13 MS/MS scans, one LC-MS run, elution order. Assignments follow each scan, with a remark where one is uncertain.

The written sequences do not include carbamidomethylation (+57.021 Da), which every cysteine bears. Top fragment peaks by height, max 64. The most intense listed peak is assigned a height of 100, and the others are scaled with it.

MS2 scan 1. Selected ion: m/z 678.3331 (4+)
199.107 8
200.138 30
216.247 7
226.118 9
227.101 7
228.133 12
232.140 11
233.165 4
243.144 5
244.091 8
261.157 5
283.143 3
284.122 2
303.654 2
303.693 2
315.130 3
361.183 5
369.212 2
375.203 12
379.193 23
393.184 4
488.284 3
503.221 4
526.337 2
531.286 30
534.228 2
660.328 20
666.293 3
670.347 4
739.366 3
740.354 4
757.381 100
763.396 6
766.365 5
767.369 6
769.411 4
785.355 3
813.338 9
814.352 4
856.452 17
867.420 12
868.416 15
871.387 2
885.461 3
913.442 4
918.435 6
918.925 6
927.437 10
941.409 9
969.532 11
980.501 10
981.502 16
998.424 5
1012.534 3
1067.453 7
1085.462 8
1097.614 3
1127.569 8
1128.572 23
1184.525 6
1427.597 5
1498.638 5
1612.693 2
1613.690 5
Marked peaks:
232.140,y2 +GR
361.183,y3 +E
531.286,y5 +GI
660.328,y6 +E
757.381,y7 +P
379.193,y7^2
856.452,y8 +V
969.532,y9 +L
1097.614,y10 +K
763.396,y14^2
503.221,b5
666.293,b6 +Y
813.338,b7 +F
941.409,b8 +Q
998.424,b9 +G
1085.462,b10 +S
1184.525,b11 +V
1427.597,b13 +NE
1498.638,b14 +A
1612.693,b15 +N
927.437,b17^2 +KL
739.366,y7-H2O
740.354,y7-NH3
1067.453,b10-H2O
534.228,b10-H2O^2
918.435,b17-H2O^2
918.925,b17-NH3^2
785.355,a7
199.107,internal-PE-CO
227.101,internal-PE
243.144,internal-NK
244.091,internal-NE
284.122,internal-PEG
315.130,internal-NEA
1613.690,b15 iso1
Possible sequences: {"GSSDRYFQGSVNEANKLVPEGIEGR selected as M+1": 0.90, "GSSDRYFQGSVNEAN[Deamidated]KLVPEGIEGR": 0.05}
Either deamidation, or the instrument picked a heavier isotope.
Modified residues: none
Intensity explained: 62%
Observed mass: 2709.303 Da (M+1 peak)

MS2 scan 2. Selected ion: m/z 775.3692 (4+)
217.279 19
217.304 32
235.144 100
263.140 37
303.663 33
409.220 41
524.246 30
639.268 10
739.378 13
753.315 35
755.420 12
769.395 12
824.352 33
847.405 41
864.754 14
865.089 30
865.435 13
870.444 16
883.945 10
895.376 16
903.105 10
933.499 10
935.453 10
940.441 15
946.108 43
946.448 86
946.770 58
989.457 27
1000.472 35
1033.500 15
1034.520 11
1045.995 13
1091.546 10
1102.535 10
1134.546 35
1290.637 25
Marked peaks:
409.220,y3 +YAR
524.246,y4 +D
639.268,y5 +D
753.315,y6 +N
824.352,y7 +A
895.376,y8 +A
739.378,y13^2
847.405,y15^2 +TD
864.754,y23^3
903.105,y24^3 +N[Deamidated]
946.108,y25^3 +E
1000.472,y26^3 +Y
263.140,b2 +VY
1290.637,b11
989.457,b17^2
1045.995,b18^2 +I
1102.535,b19^2 +L
946.448,y17-H2O^2
235.144,a2
865.089,y23^3 iso1
Possible sequences: {"VYEN[Deamidated]GQLRDLTDTDREAILAANDDYAR": 0.85, "VYENGQ[Deamidated]LRDLTDTDREAILAANDDYAR": 0.05}
The fragments leave the site open.
Modified residues: deamidation on N4
Intensity explained: 68%
Observed mass: 3097.448 Da

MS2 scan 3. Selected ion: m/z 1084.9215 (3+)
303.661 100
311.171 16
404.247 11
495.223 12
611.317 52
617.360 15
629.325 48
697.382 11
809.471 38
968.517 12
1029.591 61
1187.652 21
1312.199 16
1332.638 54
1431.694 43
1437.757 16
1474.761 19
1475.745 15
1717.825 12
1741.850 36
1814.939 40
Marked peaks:
404.247,y4
617.360,y6 +NV
1029.591,y10
1187.652,y12 +AS
1474.761,y15 +SAE
1814.939,y19
1312.199,y26^2
629.325,b6
968.517,b9 +PLE
611.317,b6-H2O
Possible sequences: {"EGTNKVPLEIKDLPSGVSAEASPTTINVTVGK selected as M+1": 0.90}
Modified residues: none
Intensity explained: 45%
Observed mass: 3251.743 Da (M+1 peak)

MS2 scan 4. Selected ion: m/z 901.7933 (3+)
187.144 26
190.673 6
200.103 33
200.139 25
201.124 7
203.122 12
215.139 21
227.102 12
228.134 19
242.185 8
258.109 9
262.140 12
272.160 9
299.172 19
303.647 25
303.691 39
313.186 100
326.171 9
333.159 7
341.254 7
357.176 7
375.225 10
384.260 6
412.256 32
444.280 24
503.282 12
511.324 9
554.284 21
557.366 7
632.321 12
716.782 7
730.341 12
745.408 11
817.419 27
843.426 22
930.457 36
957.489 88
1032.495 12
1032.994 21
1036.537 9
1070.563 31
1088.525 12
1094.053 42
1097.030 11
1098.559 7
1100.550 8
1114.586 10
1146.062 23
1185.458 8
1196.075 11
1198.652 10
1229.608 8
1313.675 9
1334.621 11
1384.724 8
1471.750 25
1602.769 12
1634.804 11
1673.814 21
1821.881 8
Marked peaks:
262.140,y2 +DK
375.225,y3 +I
503.282,y4 +Q
632.321,y5 +E
745.408,y6 +I
957.489,y8 +PD
1070.563,y9 +L
1198.652,y10 +K
1313.675,y11 +D
1384.724,y12 +A
1471.750,y13 +S
1673.814,y15 +AM
1032.495,y18^2 +ENF
1146.062,y20^2 +VQ
313.186,b3 +LAQ
412.256,b4 +V
511.324,b5 +V
1100.550,b20^2
843.426,y7-NH3
384.260,a4
200.103,internal-AQ
200.139,internal-QV-CO
228.134,internal-QV
242.185,internal-KL
258.109,internal-QE
299.172,internal-AQV
326.171,internal-LPD
357.176,internal-VQE
1032.994,y18^2 iso1
Possible sequences: {"LAQVVQENFAMSADKLPDIEQIDK selected as M+1": 0.85}
Modified residues: none
Intensity explained: 57%
Observed mass: 2702.358 Da (M+1 peak)

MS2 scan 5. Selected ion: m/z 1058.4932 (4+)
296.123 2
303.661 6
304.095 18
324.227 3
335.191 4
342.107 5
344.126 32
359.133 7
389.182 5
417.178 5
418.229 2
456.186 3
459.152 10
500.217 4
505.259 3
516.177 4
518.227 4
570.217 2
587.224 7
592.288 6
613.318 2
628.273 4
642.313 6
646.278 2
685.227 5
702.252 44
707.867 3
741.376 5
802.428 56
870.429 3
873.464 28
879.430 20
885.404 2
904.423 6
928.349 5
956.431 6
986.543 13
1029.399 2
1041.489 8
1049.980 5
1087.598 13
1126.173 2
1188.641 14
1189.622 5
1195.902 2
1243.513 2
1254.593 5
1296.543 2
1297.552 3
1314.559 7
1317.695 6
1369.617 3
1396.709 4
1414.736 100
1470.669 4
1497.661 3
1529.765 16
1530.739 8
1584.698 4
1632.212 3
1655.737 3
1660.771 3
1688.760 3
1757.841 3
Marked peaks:
335.191,y3 +STK
642.313,y6 +SGY
741.376,y7 +V
904.423,y8 +Y
1041.489,y9 +H
1254.593,y11 +NV
1369.617,y12 +N[Deamidated]
1470.669,y13 +T
1584.698,y14 +N
1655.737,y15 +A
956.431,y19^2
1195.902,y34^3
304.095,b3 +DMG
417.178,b4 +L
518.227,b5 +T
646.278,b6 +Q
500.217,b5-H2O
628.273,b6-H2O
389.182,a4
Possible sequences: {"DMGLTQPILGPDGFNDEKYVEGAGAANTN[Deamidated]NVHYVSGYSTK": 0.80, "DMGLTQPILGPDGFNDEKYVEGAGAANTNN[Deamidated]VHYVSGYSTK": 0.05}
The fragments leave the site open.
Observed mass: 4229.944 Da

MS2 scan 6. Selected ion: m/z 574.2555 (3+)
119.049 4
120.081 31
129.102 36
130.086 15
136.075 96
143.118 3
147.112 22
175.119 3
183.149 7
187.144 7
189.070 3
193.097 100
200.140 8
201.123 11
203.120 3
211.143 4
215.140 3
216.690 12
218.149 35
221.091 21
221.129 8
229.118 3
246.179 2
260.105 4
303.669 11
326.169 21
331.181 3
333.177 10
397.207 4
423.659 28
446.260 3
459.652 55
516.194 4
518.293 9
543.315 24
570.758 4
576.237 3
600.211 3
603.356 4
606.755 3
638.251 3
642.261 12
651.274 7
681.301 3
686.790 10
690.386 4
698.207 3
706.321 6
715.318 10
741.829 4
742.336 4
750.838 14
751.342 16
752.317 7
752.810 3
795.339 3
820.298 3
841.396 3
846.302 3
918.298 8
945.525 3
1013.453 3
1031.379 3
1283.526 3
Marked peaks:
147.112,y1 +K
218.149,y2 +A
333.177,y3 +D
446.260,y4 +L
543.315,y5 +P
690.386,y6 +F
1013.453,y9 +GD[Cation:Ca]I
715.318,y13^2
750.838,y14^2 +A
221.091,b2 +GY
918.298,b9
1031.379,b10 +I
129.102,y1-H2O
130.086,y1-NH3
200.140,y2-H2O
201.123,y2-NH3
706.321,y13-H2O^2
741.829,y14-H2O^2
742.336,y14-NH3^2
193.097,a2
183.149,internal-PL-CO
189.070,internal-GM
211.143,internal-PL
229.118,internal-VE
260.105,internal-AGM
326.169,internal-PLD
397.207,internal-PLDA
120.081,imm. F
136.075,imm. Y
751.342,y14^2 iso1
Possible sequences: {"GYAGMVEGDIFPLDAK plus a calcium ion in place of two protons (+37.947 Da), site not determined": 0.90}
Observed mass: 1719.745 Da

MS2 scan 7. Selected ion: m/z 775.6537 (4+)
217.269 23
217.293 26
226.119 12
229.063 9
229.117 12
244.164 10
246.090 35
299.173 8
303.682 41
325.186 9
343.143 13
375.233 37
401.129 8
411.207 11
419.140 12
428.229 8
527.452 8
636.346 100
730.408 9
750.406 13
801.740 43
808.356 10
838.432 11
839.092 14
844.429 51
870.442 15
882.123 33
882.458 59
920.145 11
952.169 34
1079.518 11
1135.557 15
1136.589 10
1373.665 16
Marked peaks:
375.233,y3 +TVR
636.346,y11^2
246.090,b2 +MN
343.143,b3 +P
870.442,b23^3
229.063,b2-NH3
325.186,internal-NPL
Possible sequences: {"MNPLIQSLTESQLRTDIPNFRPGDTVR selected as M+1": 0.35, "MNPLIQ[Deamidated]SLTESQLRTDIPNFRPGDTVR": 0.10, "MNPLIQSLTESQ[Deamidated]LRTDIPNFRPGDTVR": 0.10}
Observed mass: 3098.586 Da (M+1 peak)

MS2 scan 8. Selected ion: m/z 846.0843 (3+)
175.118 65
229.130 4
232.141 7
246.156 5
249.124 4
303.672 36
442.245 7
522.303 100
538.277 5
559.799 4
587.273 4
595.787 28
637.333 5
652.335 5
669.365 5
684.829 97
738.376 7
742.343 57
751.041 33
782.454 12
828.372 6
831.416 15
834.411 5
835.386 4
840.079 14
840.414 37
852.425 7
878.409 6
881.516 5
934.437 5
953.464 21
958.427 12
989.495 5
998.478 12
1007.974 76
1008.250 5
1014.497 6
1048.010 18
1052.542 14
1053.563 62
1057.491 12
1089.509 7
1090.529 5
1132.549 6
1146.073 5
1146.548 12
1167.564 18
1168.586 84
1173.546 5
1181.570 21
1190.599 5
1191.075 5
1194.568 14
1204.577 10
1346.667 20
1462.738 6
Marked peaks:
175.118,y1 +R
246.156,y2 +A
522.303,y4 +YL
637.333,y5 +D
738.376,y6 +T
852.425,y7 +N
953.464,y8 +T
1052.542,y9 +V
1346.667,y11 +FF
742.343,y12^2 +D[Cation:Na]
828.372,y14^2 +GD
934.437,y16^2 +LV
998.478,y17^2 +Q
1048.010,y18^2 +V
751.041,y19^3 +R
442.245,b4
669.365,b6 +VQ
782.454,b7 +L
881.516,b8 +V
1053.563,b10 +GD
1190.599,b11 +D[Cation:Na]
595.787,b11^2
1007.974,b18^2
1089.509,b19^2 +Y
1146.073,b20^2 +L
1181.570,b21^2 +A
229.130,y2-NH3
834.411,y7-H2O
835.386,y7-NH3
652.335,b6-NH3
1173.546,b11-NH3
587.273,b11-NH3^2
840.079,precursor-H2O^3
840.414,precursor-NH3^3
Possible sequences: {"LGDRVQLVGDDFFVTNTDYLAR and a sodium ion in place of a proton (+21.982 Da), position not fixed by the fragments": 0.90}
Observed mass: 2535.231 Da

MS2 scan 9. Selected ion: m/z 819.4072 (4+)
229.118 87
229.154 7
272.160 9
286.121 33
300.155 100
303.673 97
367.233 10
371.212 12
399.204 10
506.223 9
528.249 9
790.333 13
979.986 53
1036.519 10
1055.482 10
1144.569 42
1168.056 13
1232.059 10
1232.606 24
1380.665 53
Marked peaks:
979.986,y16^2
1036.519,y17^2 +I
229.118,b2 +ID
300.155,b3 +A
1232.606,b22-NH3^2
272.160,a3
286.121,internal-PGM
399.204,internal-IPGM
528.249,internal-PGMIE
Possible sequences: {"IDAIPGMIEFDIPVHGDNRGWFKENFQK selected as M+1": 0.55}
Observed mass: 3273.600 Da (M+1 peak)

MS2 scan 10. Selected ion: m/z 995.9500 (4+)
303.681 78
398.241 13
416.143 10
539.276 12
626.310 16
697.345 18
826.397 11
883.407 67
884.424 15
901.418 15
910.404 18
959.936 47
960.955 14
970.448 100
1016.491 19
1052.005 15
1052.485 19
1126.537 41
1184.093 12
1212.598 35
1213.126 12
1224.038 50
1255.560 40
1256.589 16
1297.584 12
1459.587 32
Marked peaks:
539.276,y5
626.310,y6 +S
697.345,y7 +A
826.397,y8 +E
883.407,y9 +G
970.448,y10 +S
1126.537,y12 +GV
1255.560,b10
910.404,b14^2
959.936,b15^2 +V
1016.491,b16^2 +I
1052.005,b17^2 +A
1224.038,b21^2
1297.584,b22^2 +F
1052.485,y11-NH3
901.418,b14-H2O^2
Possible sequences: {"YNREGYPIFDHYTYVIAGDGDFMEGVSGEASSYAAK selected as M+1": 0.90}
Modified residues: none
Intensity explained: 68%
Observed mass: 3979.771 Da (M+1 peak)

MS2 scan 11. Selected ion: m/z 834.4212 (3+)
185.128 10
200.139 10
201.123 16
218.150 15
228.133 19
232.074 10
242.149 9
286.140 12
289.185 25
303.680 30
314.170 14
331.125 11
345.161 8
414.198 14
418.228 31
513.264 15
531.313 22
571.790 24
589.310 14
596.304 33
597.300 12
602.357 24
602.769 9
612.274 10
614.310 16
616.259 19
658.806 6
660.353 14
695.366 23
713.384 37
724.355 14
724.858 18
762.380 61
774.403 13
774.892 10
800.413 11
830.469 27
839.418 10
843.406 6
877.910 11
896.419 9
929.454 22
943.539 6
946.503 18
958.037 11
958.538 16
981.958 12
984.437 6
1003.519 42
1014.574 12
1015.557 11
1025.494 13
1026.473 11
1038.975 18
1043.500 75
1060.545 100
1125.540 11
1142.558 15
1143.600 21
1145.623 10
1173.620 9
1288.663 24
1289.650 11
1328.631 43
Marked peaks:
218.150,y2 +AK
289.185,y3 +A
418.228,y4 +E
531.313,y5 +L
602.357,y6 +A
762.380,y7 +C
946.503,y9 +LA
1003.519,y10 +G
1060.545,y11 +G
1173.620,y12 +L
1288.663,y13 +D
513.264,b5
614.310,b6 +T
713.384,b7 +V
800.413,b8 +S
929.454,b9 +E
1043.500,b10 +N
1142.558,b11 +V
1328.631,b13 +AD
200.139,y2-H2O
201.123,y2-NH3
596.304,b6-H2O
695.366,b7-H2O
1025.494,b10-H2O
1026.473,b10-NH3
1125.540,b11-NH3
185.128,internal-LA
228.133,internal-LGG
232.074,internal-AC
242.149,internal-QL
286.140,internal-VAD
314.170,internal-ALE
331.125,internal-SEN
345.161,internal-LAC
414.198,internal-N[Deamidated]GQL
Possible sequences: {"VN[Deamidated]GQLTVSENVADLGGLACALEAAK": 0.95, "VNGQ[Deamidated]LTVSENVADLGGLACALEAAK": 0.05}
The fragments leave the site open.
Modified residues: deamidation on N2
Intensity explained: 68%
Observed mass: 2500.242 Da

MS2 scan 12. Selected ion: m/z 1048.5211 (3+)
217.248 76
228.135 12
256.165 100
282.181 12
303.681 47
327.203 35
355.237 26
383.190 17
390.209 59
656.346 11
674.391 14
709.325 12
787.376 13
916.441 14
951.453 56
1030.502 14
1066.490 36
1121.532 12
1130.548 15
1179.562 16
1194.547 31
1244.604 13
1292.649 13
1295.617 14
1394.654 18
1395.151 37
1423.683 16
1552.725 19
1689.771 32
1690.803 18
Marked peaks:
390.209,y4
709.325,y7 +FGD
951.453,y9 +NK
1066.490,y10 +D
1179.562,y11 +L
1292.649,y12 +L
1423.683,y13 +M
1552.725,y14 +E
1689.771,y15 +H
916.441,y17^2 +AA
1030.502,y19^2 +VE
1194.547,y22^2 +EQA
1394.654,y26^2
256.165,b3 +GVV
355.237,b4 +V
656.346,b7 +AET
1121.532,y21-NH3^2
787.376,b16-NH3^2
1395.151,y26^2 iso1
Possible sequences: {"GVVVAETVEQAVEAAHEMLLDNKFGDSGAR selected as M+1": 0.90}
Modified residues: none
Intensity explained: 66%
Observed mass: 3142.541 Da (M+1 peak)

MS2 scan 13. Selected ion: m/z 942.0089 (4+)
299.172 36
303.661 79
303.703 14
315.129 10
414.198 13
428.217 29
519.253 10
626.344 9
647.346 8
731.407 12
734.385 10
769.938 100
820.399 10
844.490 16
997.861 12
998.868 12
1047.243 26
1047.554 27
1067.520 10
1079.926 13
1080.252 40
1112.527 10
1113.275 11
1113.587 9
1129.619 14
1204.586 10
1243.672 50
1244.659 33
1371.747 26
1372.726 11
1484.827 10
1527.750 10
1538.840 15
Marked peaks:
519.253,y4
731.407,y6 +LV
844.490,y7 +L
1129.619,y10 +GEV
1244.659,y11 +N[Deamidated]
1372.726,y12 +K
1047.243,y29^3
1080.252,y30^3 +V
1113.275,y31^3 +V
299.172,b3 +LGQ
428.217,b4 +E
626.344,b6 +VV
1538.840,y14-H2O
769.938,y14-H2O^2
315.129,internal-GQE
414.198,internal-GQEV
Possible sequences: {"LGQEVVFPGVTRGEQLEAAINALKN[Deamidated]GEVLLVENTR": 0.30, "LGQEVVFPGVTRGEQLEAAIN[Deamidated]ALKNGEVLLVENTR": 0.25, "LGQEVVFPGVTRGEQLEAAINALKNGEVLLVENTR selected as M+1": 0.15, "LGQEVVFPGVTRGEQ[Deamidated]LEAAINALKNGEVLLVENTR": 0.15}
Observed mass: 3764.006 Da

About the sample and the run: Organism: Streptococcus mutans serotype C. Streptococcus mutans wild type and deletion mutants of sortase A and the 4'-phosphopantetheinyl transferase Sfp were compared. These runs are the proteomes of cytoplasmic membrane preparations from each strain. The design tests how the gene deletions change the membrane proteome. Recorded for this sample: material: cytoplasmic membrane; medium: Terleckyj defined medium; genotype: wild type. The enzyme used for digestion was trypsin. For these measurements the instrument was Q Exactive HF.